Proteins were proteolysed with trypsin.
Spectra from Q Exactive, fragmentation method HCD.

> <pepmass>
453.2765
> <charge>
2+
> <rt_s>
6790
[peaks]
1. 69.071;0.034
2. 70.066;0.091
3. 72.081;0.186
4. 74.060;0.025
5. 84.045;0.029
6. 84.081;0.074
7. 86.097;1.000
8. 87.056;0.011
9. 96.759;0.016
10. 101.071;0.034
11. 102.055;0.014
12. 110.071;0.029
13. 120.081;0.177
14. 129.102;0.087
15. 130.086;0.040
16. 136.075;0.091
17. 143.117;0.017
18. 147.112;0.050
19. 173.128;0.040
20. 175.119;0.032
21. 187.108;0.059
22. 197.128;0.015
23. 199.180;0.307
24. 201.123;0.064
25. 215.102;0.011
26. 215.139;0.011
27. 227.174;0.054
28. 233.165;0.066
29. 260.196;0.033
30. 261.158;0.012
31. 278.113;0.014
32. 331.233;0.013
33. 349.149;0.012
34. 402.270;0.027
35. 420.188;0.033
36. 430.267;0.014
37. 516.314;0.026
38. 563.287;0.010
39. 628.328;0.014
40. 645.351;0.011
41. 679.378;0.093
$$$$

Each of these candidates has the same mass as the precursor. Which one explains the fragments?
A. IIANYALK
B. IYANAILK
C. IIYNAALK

Candidate C: IIYNAALK. Number of matched b and y ions: 5 for A, 2 for B and 7 for C.

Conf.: 0.99
Ion assignments: 147.112 [y1+], 260.196 [y2+], 331.233 [y3+], 402.270 [y4+], 516.314 [y5+], 679.378 [y6+], 227.174 [b2+], 129.102 [y1-H2O+], 130.086 [y1-NH3+], 199.180 [a2+], 278.113 [internal YN], 349.149 [internal YNA], 420.188 [internal YNAA], 84.081 [imm K-NH3], 86.097 [imm L/I], 87.056 [imm N], 136.075 [imm Y]